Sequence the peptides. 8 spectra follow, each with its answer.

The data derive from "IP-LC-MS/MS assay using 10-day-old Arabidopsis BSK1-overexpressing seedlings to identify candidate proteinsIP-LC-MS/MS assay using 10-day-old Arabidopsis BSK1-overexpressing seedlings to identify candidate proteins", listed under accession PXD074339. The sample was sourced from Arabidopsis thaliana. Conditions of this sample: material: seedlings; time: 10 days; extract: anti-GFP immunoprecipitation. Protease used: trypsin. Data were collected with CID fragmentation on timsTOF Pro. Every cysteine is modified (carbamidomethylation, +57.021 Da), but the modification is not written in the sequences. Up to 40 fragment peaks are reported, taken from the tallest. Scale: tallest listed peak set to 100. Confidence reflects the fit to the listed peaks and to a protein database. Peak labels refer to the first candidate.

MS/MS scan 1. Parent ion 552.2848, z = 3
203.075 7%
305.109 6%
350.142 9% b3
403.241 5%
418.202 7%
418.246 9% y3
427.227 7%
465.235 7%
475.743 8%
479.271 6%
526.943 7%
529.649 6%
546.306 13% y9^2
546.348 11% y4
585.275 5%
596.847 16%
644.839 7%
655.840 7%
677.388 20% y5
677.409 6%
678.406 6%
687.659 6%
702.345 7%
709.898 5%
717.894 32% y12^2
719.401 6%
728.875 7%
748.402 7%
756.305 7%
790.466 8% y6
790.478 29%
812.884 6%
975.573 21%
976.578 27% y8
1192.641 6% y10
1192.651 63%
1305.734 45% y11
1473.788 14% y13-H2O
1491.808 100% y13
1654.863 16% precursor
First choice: YGEITDSVIMKDRK, probability 99%
Error: -4.2 ppm
Matched intensity: 53%
Backbone bonds with an ion: 10 of 13
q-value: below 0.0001
Residues the ladder does not order: S7-V8, D12-K14

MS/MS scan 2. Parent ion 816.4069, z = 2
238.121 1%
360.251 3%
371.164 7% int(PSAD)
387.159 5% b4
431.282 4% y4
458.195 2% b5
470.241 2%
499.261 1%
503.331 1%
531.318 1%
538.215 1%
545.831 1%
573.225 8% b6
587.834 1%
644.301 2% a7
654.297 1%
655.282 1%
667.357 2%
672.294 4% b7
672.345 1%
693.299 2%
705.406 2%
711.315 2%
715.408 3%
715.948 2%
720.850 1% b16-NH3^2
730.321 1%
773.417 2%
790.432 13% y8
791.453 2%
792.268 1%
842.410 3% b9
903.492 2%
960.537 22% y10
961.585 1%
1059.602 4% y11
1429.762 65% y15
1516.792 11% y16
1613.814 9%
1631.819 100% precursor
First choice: DSPSADVGLSNSAAGKR, probability 90%
Error: +5.0 ppm
Matched intensity: 84%
Backbone bonds with an ion: 8 of 16
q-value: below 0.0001
Residues the ladder does not order: P3-S4, G8-L9, S10-A13, A14-R17

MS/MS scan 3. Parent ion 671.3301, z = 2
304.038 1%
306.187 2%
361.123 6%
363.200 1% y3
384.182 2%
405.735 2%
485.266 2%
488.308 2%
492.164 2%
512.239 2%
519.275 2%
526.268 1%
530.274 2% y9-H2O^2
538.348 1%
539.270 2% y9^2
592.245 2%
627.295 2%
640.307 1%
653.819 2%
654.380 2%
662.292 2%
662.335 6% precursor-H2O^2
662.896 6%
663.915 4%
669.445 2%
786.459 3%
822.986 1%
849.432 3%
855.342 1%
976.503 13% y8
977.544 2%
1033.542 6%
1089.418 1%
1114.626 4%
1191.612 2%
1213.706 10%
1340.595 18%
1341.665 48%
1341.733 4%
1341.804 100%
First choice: YTTPIKCDSTR, probability 90%
Error: +4.6 ppm
Matched intensity: 9%
Backbone bonds with an ion: 3 of 10
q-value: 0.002
Organism: Arabidopsis thaliana
Residues the ladder does not order: Y1-T2, P4-D8, S9-R11

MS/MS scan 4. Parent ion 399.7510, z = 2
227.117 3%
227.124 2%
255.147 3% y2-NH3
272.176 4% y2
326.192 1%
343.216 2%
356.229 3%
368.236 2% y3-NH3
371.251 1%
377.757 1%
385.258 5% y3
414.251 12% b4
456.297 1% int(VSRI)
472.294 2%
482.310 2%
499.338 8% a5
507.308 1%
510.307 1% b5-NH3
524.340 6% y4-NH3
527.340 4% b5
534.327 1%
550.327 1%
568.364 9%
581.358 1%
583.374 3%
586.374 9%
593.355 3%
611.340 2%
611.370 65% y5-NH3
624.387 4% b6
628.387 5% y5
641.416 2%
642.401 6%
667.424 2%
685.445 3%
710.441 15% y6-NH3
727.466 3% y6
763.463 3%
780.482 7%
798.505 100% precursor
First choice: AVSRIPR, probability 98%
Error: +0.3 ppm
Matched intensity: 77%
Backbone bonds with an ion: 5 of 6
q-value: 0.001
Residues the ladder does not order: S3-R4

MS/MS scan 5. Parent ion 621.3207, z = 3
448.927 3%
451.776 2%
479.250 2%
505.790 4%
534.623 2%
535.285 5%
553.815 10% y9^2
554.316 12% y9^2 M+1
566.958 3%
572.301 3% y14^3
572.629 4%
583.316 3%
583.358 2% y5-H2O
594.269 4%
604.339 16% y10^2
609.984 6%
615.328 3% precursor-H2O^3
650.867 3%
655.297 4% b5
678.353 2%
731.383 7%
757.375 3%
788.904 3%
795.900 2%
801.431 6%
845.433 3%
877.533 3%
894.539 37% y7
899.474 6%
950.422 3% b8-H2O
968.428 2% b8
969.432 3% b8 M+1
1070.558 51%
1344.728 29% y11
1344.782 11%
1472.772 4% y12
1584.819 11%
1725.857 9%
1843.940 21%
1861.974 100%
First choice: FNQQHTPDHRLELAR, probability 90%
Error: +3.2 ppm
Matched intensity: 32%
Backbone bonds with an ion: 6 of 14
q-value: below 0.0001
Residues the ladder does not order: N2-Q3, P7-D8, H9-R15

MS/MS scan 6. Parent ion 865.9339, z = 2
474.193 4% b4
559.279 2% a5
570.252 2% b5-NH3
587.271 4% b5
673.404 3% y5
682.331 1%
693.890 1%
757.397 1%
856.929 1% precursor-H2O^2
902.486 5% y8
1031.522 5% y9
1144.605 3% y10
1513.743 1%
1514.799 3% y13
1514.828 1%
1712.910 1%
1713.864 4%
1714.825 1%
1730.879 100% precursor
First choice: SEEQLLEGGDRELQK, probability 90%
Error: +2.9 ppm
Matched intensity: 91%
Backbone bonds with an ion: 6 of 14
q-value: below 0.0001
Residues the ladder does not order: S1-E2, E3-Q4, G8-D10, R11-K15

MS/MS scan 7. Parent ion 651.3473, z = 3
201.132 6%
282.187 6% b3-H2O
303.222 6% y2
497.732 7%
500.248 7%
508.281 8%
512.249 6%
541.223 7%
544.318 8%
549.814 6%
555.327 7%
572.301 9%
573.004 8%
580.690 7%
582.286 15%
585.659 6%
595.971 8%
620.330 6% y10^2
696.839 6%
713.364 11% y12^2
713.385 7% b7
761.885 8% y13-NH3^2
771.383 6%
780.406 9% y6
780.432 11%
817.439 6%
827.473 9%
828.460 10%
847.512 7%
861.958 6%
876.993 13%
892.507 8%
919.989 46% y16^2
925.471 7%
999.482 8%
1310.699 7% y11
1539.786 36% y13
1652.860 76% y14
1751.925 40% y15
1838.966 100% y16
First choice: ISVLNDALKSMYNAEKR, probability 99%
Error: +0.2 ppm
Matched intensity: 63%
Backbone bonds with an ion: 9 of 16
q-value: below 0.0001
Organism: Arabidopsis thaliana
Residues the ladder does not order: L8-M11, Y12-E15, K16-R17

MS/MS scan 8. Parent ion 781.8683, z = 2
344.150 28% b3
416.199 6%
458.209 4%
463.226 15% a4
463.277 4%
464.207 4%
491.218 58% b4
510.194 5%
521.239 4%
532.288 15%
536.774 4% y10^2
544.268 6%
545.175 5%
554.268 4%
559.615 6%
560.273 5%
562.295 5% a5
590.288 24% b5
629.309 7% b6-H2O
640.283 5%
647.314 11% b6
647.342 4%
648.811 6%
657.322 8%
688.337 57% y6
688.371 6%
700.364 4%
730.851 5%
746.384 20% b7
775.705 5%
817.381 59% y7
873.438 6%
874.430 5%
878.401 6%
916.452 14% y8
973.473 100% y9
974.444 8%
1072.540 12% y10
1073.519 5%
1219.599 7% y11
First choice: DVEFVGVEPEGTER, probability 90%
Error: -2.5 ppm
Matched intensity: 75%
Backbone bonds with an ion: 6 of 13
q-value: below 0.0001
Residues the ladder does not order: D1-E3, P9-R14